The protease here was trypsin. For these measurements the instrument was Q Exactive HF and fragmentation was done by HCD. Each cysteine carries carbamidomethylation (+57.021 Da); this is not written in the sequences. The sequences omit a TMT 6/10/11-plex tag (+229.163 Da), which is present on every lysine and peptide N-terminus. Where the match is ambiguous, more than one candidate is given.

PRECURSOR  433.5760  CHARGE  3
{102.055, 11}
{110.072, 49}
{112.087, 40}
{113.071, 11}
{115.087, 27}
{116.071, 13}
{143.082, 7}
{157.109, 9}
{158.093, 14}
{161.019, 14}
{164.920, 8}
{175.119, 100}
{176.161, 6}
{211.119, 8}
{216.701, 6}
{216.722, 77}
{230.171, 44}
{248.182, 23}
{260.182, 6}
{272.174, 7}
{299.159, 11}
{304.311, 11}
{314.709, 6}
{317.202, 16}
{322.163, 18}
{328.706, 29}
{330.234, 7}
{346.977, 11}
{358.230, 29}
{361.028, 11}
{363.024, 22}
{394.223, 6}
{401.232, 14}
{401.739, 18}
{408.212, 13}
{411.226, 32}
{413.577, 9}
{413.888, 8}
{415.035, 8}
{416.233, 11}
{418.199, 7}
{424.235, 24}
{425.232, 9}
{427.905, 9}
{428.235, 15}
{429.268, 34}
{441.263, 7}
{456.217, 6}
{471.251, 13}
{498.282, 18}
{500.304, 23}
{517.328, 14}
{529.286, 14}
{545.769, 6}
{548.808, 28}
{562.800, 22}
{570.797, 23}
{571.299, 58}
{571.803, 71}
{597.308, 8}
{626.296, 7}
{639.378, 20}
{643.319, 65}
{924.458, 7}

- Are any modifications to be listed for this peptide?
  Modifications to report: none.

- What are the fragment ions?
  175.119	y1
643.319	y5
322.163	y5^2
471.251	y8^2
358.230	b1
429.268	b2
500.304	b3
328.706	b4^2
441.263	b6^2
498.282	b7^2
562.800	b8^2
157.109	y1-H2O
158.093	y1-NH3
626.296	y5-NH3
639.378	b4-NH3
330.234	a1
427.905	parent-NH3^3
102.055	Imm-E
112.087	Imm-R-NH3
230.171	intact tag

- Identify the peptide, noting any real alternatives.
  QAARPQNER, probability 99%

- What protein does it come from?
  Phosphofurin acidic cluster sorting protein 2 (Pacs2, D3ZJG4), residues 442 to 450; number of other genes with the same peptide: 1.

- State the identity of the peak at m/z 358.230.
  Peak at m/z 358.230, assigned b1: the first residue (Q), charge 1+.